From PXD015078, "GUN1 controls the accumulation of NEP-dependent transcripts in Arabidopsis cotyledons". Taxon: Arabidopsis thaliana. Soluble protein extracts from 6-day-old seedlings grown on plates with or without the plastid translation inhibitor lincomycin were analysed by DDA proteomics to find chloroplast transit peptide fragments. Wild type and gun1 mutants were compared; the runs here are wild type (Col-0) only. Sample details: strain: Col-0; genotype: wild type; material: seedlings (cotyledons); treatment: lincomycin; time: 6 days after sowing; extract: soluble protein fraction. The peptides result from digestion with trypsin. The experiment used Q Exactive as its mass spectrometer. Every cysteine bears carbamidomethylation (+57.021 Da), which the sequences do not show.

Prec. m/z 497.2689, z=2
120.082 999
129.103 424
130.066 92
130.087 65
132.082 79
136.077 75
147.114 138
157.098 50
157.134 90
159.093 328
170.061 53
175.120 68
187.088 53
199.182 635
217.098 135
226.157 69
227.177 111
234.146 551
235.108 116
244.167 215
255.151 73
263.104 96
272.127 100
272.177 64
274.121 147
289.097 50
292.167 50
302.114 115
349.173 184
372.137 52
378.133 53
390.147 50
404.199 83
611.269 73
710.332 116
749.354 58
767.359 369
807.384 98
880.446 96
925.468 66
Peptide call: IIGVDFN[Deamidated]SK
Assignment confidence: confident, 99%
PTMs: deamidation on N7 | Elemental formula: C45H72N10O15 | Theoretical neutral mass: 992.5179 Da | Precursor mass error: +5.4 ppm | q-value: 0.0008 | Observed mass: 992.523 Da | Order not fixed by the main ion series: D5-F6
Peak assignments: 120.082 F immonium, 129.103 y(1)-18, 130.087 y(1)-17, 147.114 y(1), 157.098 internal GV, 199.182 a(2), 227.177 b(2), 234.146 y(2), 235.108 internal DF-28, 263.104 internal DF, 272.127 internal GVD, 349.173 y(3), 378.133 internal DFN[Deamidated], 611.269 y(5), 710.332 y(6), 749.354 y(7)-18, 767.359 y(7), 880.446 y(8)